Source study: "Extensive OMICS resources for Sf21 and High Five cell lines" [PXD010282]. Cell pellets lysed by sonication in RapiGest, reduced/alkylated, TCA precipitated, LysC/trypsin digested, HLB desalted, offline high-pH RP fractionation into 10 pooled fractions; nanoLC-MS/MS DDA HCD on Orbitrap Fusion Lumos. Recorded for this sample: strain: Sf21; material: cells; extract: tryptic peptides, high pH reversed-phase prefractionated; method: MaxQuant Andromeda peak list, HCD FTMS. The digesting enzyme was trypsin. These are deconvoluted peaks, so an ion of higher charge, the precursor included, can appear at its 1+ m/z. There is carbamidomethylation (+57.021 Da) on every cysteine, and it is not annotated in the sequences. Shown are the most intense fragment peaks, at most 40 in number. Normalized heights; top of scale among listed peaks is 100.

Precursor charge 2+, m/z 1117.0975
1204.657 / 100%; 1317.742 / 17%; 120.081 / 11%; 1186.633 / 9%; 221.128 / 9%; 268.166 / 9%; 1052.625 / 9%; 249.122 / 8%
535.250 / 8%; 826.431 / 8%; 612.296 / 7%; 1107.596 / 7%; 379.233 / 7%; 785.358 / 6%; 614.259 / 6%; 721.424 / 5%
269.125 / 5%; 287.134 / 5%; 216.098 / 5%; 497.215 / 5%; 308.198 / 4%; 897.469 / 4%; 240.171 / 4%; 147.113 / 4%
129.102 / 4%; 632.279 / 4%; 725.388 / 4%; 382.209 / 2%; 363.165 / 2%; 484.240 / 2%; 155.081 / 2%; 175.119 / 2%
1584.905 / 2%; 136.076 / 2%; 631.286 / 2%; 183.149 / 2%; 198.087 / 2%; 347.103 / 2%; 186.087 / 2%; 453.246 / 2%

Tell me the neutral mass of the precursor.
With 1.00728 as the proton mass, (m/z − 1.00728) × 2 = 2232.180 Da.

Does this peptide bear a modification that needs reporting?
No.

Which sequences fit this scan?
TFTNAGGPGILPPLATLQSSYK - 99%

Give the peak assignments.
- imm. F, 120.081
- y1-H2O, 129.102
- imm. Y, 136.076
- y1, 147.113
- int. GP, 155.081
- int. NA, 186.087
- int. TN-H2O, 198.087
- int. TN, 216.098
- a2, 221.128
- b2, 249.122
- int. PGI, 268.166
- int. GGPG, 269.125
- int. TNA, 287.134
- int. LPP, 308.198
- int. FTN, 363.165
- int. PPLA, 379.233
- y4, 484.240
- b5, 535.250
- y5, 612.296
- b7-H2O, 631.286
- y6, 725.388
- b9-H2O, 785.358
- y7, 826.431
- y8, 897.469
- y10, 1107.596
- y11-H2O, 1186.633
- y11, 1204.657
- y12, 1317.742
- y15, 1584.905

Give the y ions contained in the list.
y1, y4, y5, y6, y7, y8, y10, y11, y12 and y15.

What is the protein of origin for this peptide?
Myotubularin-related protein 10-B isoform X1 (LOC118274359, A0A2H1VQ45, Spodoptera frugiperda), residues 308 to 329.

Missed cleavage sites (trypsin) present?
Zero.